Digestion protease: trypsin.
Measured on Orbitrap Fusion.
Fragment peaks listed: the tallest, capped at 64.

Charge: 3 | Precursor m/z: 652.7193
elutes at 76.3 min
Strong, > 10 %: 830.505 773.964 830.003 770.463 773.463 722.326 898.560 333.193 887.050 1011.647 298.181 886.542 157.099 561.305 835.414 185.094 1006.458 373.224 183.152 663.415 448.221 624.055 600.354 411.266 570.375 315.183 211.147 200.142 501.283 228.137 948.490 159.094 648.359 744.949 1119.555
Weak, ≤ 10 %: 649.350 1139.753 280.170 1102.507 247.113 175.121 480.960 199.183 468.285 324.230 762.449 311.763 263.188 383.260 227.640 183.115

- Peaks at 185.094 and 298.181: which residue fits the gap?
  For a gap of 113.087, the match is leucine or isoleucine (L/I), with residue mass 113.084.

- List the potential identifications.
  1) SPILGYWKIKGLVQPTR (0.99)

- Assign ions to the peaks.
  157.10 is a2, 159.09 is imm. W, 175.12 is y1, 183.15 is int(PI-CO), 185.09 is b2, 211.15 is int(PI), 280.17 is b3-H2O, 298.18 is b3, 315.18 is int(WK), 324.23 is int(PIL), 373.22 is y3, 411.27 is b4, 468.29 is b5, 501.28 is y4, 570.38 is y10(2+), 600.35 is y5, 663.42 is y11(2+), 744.95 is y12(2+), 770.46 is y7, 773.46 is y13(2+), 773.96 is y13(2+) iso1, 830.00 is y14(2+), 830.51 is y14(2+) iso1, 886.54 is y15(2+), 887.05 is y15(2+) iso1, 898.56 is y8, 1011.65 is y9
Another precursor seems to contribute: NLNEKDYELLC[+58.0055]LDGTR/3 at m/z 651.98, with 228.14 is b2, 333.19 is y3, 448.22 is y4, 561.31 is y5, 722.33 is y6, 835.41 is y7, 948.49 is y8, 1006.46 is b8, 1119.56 is b9